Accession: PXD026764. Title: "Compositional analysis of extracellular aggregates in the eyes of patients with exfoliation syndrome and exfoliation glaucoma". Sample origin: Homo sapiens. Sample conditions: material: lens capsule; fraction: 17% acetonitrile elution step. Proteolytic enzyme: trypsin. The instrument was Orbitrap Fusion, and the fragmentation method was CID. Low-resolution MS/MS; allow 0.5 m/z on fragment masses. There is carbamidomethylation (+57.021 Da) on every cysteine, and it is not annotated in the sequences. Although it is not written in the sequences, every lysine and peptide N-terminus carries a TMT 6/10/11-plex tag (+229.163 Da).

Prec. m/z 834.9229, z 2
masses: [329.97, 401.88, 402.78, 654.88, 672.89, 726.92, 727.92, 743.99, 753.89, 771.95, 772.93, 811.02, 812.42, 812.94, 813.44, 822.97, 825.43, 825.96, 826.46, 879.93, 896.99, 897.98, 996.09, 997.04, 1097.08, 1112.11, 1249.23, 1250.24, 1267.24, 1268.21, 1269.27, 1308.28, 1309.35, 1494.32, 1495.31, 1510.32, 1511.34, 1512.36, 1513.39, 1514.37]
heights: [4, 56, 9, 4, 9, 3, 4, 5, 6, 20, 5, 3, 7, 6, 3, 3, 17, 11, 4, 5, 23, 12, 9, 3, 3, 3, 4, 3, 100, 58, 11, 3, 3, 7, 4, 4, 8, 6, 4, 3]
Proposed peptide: GDP(+15.99)GTVGP(+15.99)P(+15.99)GPVGER
Certainty: low
Alternative assignments: GDP(+15.99)GTVGPP(+15.99)GP(+15.99)VGER, very low
Same sequence; the site is what is uncertain.
Measured neutral mass: 1667.831 Da
Peaks accounted for, assuming the first:
y7	726.92
y9	896.99
y10	996.09
y11	1097.08
y13	1267.24
b2	401.88
b5	672.89
b6	771.95
b10	1112.11
b12	1308.28
b14	1494.32
y8-NH3	822.97
y9-NH3	879.93
y13-H2O	1249.23
b5-H2O	654.88
b7-H2O	811.02
a6	743.99
precursor-H2O++	825.43
b2 isotope	402.78
b6 isotope	772.93
y9 isotope	897.98
y10 isotope	997.04
y13 isotope	1268.21
b14 isotope	1495.31